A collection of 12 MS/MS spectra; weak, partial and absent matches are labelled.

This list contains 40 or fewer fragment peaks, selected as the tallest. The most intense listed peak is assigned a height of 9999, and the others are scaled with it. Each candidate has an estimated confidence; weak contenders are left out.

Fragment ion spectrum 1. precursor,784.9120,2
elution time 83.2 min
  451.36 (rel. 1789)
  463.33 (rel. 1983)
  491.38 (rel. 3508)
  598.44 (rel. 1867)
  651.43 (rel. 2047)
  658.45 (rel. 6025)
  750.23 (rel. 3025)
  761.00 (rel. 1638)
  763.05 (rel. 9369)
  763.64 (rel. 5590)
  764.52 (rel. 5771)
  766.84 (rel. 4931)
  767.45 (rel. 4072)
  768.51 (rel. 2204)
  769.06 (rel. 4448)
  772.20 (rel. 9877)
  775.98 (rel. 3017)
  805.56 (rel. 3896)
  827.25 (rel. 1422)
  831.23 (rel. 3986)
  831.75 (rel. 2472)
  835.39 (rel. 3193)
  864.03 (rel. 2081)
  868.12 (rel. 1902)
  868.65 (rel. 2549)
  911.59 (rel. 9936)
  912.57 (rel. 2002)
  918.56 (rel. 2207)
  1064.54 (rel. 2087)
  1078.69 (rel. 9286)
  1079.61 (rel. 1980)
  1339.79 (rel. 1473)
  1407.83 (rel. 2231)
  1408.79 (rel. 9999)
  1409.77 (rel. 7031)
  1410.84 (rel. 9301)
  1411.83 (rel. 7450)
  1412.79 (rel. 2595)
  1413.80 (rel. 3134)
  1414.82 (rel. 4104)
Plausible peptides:
- (tmtpro)-WC(cam)LFPTSTPR (prob. 90%)
Source protein: Bifunctional arginine demethylase and lysyl-hydroxylase JMJD6 (JMJD6, Q6NYC1)
Residues whose order the peaks leave open: P5-R10
Annotated peaks: {"a1": 463.33, "b1": 491.38, "b2": 651.43, "y6": 658.45, "b3": 764.52, "p-H2O^2+": 775.98, "y7": 805.56, "b4": 911.59, "b4 M+1": 912.57, "y8": 918.56, "y9": 1078.69, "y9 M+1": 1079.61}

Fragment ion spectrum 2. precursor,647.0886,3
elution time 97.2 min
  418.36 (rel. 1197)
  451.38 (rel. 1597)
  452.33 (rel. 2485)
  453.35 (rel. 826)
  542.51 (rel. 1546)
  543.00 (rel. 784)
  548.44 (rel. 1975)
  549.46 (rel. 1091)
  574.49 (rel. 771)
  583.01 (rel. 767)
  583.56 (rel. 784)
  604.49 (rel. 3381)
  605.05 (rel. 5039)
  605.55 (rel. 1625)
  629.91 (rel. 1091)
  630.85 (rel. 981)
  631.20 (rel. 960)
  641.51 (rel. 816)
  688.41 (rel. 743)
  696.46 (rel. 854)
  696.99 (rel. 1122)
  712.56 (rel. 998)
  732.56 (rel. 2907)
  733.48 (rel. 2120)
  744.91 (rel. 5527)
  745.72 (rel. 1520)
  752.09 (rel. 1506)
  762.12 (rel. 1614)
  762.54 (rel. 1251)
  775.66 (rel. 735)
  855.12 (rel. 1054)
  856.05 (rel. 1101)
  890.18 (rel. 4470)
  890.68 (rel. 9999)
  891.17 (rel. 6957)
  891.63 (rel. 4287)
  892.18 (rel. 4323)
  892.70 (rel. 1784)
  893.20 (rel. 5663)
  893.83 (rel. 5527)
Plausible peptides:
- (tmtpro)-FPLLK(tmtpro)PSPK(tmtpro) (prob. 99%)
Source protein: Isoleucine--tRNA ligase, mitochondrial (IARS2, Q9NSE4)
Residues whose order the peaks leave open: P2-L4, P6-S7
Annotated peaks: {"y1": 451.38, "b1": 452.33, "b1 M+1": 453.35, "y2": 548.44, "y5^2+": 583.01, "b5^2+": 604.49, "p-H2O^3+": 641.51, "b7^2+ or y7^2+": 696.46, "y4": 732.56, "y8^2+ or b8^2+": 744.91, "b4": 775.66}

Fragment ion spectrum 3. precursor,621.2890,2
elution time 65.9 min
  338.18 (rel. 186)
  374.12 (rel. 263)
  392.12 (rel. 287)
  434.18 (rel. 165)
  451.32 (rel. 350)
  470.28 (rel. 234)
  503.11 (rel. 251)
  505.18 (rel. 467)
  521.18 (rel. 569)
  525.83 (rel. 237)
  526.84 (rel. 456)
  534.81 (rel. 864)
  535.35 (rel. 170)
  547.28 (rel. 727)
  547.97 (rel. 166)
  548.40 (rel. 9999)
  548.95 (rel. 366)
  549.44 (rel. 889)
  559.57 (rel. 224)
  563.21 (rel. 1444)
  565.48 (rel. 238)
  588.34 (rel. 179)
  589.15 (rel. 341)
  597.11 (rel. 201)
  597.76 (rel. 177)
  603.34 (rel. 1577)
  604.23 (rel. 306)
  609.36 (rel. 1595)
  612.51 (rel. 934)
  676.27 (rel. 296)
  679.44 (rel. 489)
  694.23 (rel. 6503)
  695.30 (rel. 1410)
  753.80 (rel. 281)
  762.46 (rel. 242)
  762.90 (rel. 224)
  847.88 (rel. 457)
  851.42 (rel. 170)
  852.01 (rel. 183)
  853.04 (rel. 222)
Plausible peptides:
- (ac)-M(ox)EDEMPK(tmtpro) (prob. 70%)
- (ac)-MEDEM(ox)PK(tmtpro) (prob. 25%)
Source protein: Cytotoxic granule associated RNA binding protein TIA1 (TIA1, P31483)
Annotated peaks, taking the likeliest candidate: {"b3": 434.18, "y1": 451.32, "y6^2+": 526.84, "y2": 548.40, "b4": 563.21, "p-H2O^2+": 612.51, "b5-H2O": 676.27, "y3": 679.44, "b5": 694.23, "b5 M+1": 695.30}

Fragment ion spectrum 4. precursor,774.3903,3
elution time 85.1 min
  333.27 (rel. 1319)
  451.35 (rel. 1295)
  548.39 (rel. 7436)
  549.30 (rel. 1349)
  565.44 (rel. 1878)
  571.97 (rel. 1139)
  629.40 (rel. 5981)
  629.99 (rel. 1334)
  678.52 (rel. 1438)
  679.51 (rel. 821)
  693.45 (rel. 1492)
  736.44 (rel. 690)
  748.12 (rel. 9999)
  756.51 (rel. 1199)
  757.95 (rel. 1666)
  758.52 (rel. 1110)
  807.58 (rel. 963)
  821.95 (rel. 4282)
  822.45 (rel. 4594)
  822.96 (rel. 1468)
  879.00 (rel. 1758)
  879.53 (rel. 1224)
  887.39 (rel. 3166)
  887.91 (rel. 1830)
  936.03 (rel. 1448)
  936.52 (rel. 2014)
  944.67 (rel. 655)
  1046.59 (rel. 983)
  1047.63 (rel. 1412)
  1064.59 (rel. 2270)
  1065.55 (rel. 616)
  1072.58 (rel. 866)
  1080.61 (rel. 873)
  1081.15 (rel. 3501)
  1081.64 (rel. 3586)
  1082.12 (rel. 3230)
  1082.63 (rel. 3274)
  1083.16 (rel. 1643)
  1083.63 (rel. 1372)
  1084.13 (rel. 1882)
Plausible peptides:
- (tmtpro)-FETVGMEAATDEGMPK(tmtpro) (prob. 90%)
Source protein: Interleukin-6 receptor subunit beta (IL6ST, P40189)
Residues whose order the peaks leave open: F1-A9, T10-E12
Annotated peaks: {"y1": 451.35, "y2": 548.39, "y2 M+1": 549.30, "y4": 736.44, "b13^2+": 821.95, "b14^2+": 887.39, "y7-NH3": 1064.59, "y7-NH3 M+1": 1065.55, "b7-H2O": 1080.61, "y7": 1081.64}

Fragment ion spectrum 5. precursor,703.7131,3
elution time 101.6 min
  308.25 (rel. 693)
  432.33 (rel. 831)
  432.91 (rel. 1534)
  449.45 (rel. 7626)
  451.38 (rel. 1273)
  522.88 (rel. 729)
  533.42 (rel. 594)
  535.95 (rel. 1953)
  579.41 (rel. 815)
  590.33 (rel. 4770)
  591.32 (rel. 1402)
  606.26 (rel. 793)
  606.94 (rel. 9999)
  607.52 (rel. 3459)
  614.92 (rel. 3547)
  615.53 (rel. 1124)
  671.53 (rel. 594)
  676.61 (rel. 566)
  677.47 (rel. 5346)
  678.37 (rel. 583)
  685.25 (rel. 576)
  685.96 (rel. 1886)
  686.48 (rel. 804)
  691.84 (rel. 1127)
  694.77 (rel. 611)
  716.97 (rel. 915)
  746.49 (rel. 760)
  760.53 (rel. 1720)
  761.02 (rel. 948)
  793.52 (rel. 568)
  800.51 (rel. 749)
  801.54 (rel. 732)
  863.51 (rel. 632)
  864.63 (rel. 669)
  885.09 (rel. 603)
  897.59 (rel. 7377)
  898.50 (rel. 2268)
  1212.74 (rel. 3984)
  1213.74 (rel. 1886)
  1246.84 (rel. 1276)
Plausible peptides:
- (tmtpro)-FDLLASNFPPLPGSSSR (prob. 90%)
Source protein: La-related protein 4 (LARP4, Q71RC2)
Residues whose order the peaks leave open: F1-L4, S6-N7, P10-L11, P12-R17
Annotated peaks: {"b5^2+": 432.91, "y9^2+": 449.45, "y10^2+": 522.88, "b7^2+": 533.42, "y6": 590.33, "y6 M+1": 591.32, "b8^2+": 606.94, "y7-NH3": 686.48, "b11^2+": 760.53, "b4": 793.52, "y8": 800.51, "b5": 864.63, "y9": 897.59, "y9 M+1": 898.50, "b8": 1212.74, "b8 M+1": 1213.74}

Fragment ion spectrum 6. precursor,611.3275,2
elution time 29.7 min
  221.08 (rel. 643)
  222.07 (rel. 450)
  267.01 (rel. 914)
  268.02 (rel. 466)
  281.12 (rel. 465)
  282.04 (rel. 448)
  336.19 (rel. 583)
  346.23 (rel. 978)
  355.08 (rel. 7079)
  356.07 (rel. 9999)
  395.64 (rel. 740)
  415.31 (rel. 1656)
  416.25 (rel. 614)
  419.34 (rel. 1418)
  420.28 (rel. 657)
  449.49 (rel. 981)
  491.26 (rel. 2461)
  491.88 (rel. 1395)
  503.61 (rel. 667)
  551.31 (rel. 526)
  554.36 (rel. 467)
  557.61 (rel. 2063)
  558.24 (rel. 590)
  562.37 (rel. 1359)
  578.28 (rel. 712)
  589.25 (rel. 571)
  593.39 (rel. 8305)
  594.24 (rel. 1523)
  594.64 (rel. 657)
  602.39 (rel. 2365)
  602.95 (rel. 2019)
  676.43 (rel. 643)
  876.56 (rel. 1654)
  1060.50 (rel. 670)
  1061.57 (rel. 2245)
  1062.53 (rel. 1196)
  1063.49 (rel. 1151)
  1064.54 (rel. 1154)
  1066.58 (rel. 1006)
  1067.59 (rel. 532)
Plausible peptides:
- (tmtpro)-GSGAVAEGNR (prob. 65%)
- another sequence or form (prob. 35%)
Annotated peaks: {"y3": 346.23, "b2": 449.49, "p-H2O^2+": 602.39, "b5": 676.43, "b7": 876.56}

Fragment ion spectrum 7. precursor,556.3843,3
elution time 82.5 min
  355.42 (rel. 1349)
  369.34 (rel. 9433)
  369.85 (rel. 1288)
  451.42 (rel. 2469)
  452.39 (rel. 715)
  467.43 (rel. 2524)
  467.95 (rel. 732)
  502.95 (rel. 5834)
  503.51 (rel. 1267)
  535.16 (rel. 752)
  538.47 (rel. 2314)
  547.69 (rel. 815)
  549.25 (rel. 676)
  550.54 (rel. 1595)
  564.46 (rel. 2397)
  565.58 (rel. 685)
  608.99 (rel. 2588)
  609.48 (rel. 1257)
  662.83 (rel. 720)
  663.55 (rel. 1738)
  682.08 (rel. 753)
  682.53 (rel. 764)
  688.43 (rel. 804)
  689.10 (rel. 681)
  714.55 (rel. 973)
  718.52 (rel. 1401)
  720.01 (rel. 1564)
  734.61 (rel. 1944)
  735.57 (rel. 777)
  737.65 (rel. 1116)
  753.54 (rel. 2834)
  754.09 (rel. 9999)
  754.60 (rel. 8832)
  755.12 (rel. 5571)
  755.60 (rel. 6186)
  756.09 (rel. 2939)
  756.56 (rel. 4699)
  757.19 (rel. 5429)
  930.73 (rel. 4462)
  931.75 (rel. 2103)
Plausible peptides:
- (tmtpro)-K(tmtpro)PVAVLK(tmtpro) (prob. 99%)
Source protein: UAP56-interacting factor (FYTTD1, Q96QD9)
Residues whose order the peaks leave open: P2-V3
Annotated peaks: {"b1^2+": 369.34, "y1": 451.42, "y1 M+1": 452.39, "b3^2+": 467.43, "b4^2+": 502.95, "p-H2O^3+": 550.54, "y2": 564.46, "y2 M+1": 565.58, "b6^2+": 608.99, "y3": 663.55, "y4": 734.61, "y4 M+1": 735.57, "b1": 737.65, "y6": 930.73, "y6 M+1": 931.75}

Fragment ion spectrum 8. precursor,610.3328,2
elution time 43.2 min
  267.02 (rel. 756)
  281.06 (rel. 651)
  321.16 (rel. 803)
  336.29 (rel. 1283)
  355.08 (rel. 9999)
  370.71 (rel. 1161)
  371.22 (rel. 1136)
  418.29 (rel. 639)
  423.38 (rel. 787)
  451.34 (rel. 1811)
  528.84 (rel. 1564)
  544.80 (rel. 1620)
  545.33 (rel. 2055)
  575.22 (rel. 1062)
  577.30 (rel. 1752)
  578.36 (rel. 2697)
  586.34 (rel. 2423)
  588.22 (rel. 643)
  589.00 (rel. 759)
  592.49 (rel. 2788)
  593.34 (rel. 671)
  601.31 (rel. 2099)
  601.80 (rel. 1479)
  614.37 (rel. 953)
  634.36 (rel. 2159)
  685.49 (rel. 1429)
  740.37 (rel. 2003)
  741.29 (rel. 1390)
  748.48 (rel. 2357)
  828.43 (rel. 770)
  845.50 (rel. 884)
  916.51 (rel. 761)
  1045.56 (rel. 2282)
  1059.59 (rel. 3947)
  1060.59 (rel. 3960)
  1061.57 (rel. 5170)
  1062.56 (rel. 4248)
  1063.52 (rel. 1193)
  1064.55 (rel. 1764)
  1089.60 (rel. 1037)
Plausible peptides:
- (tmtpro)-SLENPAER (prob. 90%)
Source protein: Tax1-binding protein 1 (TAX1BP1, Q86VP1)
Residues whose order the peaks leave open: S1-E3
Annotated peaks: {"y5": 586.34, "p-H2O^2+": 601.31, "b3": 634.36, "b4": 748.48, "b5": 845.50, "b6": 916.51, "b7": 1045.56}

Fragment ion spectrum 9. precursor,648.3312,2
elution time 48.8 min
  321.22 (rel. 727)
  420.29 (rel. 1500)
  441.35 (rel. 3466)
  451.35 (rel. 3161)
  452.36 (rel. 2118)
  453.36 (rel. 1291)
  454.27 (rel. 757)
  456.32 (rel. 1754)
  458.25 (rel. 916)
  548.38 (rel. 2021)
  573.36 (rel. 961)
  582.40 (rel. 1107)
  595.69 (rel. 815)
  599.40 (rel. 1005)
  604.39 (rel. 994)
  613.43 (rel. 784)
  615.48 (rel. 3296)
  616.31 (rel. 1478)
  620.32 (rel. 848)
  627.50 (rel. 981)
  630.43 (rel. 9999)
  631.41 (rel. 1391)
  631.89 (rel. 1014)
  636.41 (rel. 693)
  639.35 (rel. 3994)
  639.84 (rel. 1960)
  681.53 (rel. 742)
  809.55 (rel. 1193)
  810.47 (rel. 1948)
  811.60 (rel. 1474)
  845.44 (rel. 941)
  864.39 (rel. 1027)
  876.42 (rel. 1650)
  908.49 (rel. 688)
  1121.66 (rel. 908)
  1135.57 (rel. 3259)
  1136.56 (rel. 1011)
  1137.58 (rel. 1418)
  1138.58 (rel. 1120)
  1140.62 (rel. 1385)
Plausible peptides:
- (tmtpro)-DIAMEQER (prob. 90%)
Source protein: Protein-tyrosine kinase 2-beta (PTK2B, Q14289)
Residues whose order the peaks leave open: I2-A3, M4-E5, Q6-E7
Annotated peaks: {"b1": 420.29, "b3": 604.39, "p-H2O^2+": 639.35, "b5": 864.39, "y7": 876.42, "b7": 1121.66}

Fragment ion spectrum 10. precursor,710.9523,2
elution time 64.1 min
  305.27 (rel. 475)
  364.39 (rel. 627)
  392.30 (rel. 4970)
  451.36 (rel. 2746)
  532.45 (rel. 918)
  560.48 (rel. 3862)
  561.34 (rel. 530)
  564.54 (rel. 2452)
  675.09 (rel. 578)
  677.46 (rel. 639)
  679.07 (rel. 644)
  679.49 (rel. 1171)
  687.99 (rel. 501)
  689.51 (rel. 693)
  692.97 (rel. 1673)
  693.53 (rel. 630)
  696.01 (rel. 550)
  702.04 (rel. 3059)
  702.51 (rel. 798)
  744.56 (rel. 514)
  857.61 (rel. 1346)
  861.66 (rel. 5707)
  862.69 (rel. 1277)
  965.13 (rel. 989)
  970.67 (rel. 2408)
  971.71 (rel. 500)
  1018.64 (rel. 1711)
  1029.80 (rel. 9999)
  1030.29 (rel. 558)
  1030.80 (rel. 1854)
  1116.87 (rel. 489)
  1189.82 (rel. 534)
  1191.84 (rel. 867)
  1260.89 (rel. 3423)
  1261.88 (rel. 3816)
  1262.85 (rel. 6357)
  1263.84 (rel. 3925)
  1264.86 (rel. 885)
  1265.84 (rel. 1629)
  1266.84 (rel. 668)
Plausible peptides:
- (tmtpro)-SPAPSILK(tmtpro) (prob. 98%)
Source protein: Kinesin-like protein KIF14 (KIF14, Q15058)
Residues whose order the peaks leave open: P2-A3, P4-S5
Annotated peaks: {"a1": 364.39, "b1": 392.30, "y1": 451.36, "a3": 532.45, "b3": 560.48, "b3 M+1": 561.34, "y2": 564.54, "y3": 677.46, "p-H2O^2+": 702.04, "b5": 744.56, "b6": 857.61, "y5": 861.66, "y5 M+1": 862.69, "b7": 970.67, "b7 M+1": 971.71, "y7": 1029.80}

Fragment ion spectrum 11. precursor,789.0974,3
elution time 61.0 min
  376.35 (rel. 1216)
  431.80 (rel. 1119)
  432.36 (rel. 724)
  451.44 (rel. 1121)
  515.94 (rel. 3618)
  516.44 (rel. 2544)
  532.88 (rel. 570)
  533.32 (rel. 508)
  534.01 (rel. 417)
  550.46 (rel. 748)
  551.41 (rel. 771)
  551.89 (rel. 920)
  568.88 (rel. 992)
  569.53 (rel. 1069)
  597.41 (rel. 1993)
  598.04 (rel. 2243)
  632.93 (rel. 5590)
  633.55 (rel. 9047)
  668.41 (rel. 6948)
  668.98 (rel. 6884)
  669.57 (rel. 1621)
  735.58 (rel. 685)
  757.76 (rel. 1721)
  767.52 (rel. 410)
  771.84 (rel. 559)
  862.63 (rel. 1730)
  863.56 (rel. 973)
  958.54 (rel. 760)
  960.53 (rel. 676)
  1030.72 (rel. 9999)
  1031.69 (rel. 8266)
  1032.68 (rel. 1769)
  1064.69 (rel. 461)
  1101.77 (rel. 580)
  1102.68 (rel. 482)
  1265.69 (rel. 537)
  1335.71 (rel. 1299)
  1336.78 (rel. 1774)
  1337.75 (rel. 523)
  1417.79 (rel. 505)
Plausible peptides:
- (tmtpro)-APPTAC(cam)YAGAAPAPSQVK(tmtpro) (prob. 90%)
Source protein: CCAAT/enhancer-binding protein beta (CEBPB, P17676)
Residues whose order the peaks leave open: P2-A8, P12-A13, P14-Q16
Annotated peaks: {"b1": 376.35, "y5^2+": 431.80, "y1": 451.44, "y7^2+": 515.94, "y2": 550.46, "y8^2+": 551.41, "b8^2+": 568.88, "b9^2+": 597.41, "b10^2+": 632.93, "b11^2+": 668.41, "y5": 862.63, "y5 M+1": 863.56, "y7": 1030.72, "y7 M+1": 1031.69, "y8": 1101.77, "y8 M+1": 1102.68, "b11": 1335.71}

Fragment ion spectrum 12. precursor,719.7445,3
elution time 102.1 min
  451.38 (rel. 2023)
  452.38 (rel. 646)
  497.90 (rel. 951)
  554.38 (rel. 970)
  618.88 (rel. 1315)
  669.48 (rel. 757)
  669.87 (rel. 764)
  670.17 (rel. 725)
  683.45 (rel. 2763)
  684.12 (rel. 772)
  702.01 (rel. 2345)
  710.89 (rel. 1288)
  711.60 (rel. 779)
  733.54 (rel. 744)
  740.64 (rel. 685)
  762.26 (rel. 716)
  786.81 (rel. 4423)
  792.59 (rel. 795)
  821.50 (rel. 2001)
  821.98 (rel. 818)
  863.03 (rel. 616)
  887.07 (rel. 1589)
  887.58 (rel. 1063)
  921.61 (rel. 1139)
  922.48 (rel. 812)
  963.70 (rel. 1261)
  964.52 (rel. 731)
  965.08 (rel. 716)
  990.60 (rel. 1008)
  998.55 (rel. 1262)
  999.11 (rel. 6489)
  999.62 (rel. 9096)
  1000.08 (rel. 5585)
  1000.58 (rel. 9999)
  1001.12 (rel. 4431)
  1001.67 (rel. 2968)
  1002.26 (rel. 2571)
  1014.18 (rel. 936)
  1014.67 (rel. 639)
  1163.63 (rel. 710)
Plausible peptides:
- (tmtpro)-QK(tmtpro)ELEEIYMLPR (prob. 90%)
Residues whose order the peaks leave open: K2-E3, I7-Y8, L10-R12
Annotated peaks: {"b3^2+": 497.90, "b4^2+": 554.38, "b5^2+": 618.88, "b6^2+": 683.45, "y6": 792.59, "b8^2+": 821.50, "y11^2+": 863.03, "b9^2+": 887.07, "y7": 921.61, "y7 M+1": 922.48, "y9": 1163.63}

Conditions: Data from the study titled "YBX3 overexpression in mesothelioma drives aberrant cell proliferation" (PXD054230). Sample from Homo sapiens. The study examines changes in RNA-binding proteins in malignant pleural mesothelioma using orthogonal organic phase separation (OOPS). Interfaces (RNA-bound proteins) and inputs (total proteome) of three patient-derived mesothelioma cell lines and healthy primary control cells grown under standard conditions were TMT-multiplexed and analysed, with each deposited result covering all cell lines. Experimental condition: material: cultured cells; extract: OOPS interface (RNA-bound proteins); mixed conditions: mesothelioma patient-derived cell lines 7T, 8T, 13T and healthy primary control cells. Proteins were subjected to digestion with trypsin. Spectra were recorded on Orbitrap Fusion Lumos using CID fragmentation. Fragment masses are of low resolution, good to about 0.5 m/z.